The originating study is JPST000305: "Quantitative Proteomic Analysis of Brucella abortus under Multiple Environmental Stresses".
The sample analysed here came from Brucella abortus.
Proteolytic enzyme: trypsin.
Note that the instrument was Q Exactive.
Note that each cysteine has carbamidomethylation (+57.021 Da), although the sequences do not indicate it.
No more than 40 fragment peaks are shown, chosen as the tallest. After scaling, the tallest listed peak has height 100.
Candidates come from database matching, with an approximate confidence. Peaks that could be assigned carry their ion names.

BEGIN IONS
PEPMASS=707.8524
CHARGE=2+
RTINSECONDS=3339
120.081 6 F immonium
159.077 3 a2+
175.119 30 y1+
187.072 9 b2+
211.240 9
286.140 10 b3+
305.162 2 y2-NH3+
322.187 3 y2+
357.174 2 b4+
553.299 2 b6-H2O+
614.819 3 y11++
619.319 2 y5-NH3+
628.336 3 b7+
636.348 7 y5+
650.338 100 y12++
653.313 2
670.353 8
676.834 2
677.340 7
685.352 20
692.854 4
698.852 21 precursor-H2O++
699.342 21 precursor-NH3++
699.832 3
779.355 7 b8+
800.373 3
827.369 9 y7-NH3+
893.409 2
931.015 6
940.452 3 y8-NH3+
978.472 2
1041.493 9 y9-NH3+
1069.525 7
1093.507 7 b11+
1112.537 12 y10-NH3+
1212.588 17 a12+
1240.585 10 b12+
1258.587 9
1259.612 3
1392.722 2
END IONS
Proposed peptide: DAVATIGENISFR with a sodium ion in place of a proton (+21.982 Da) (unlocalised)
Certainty: 90%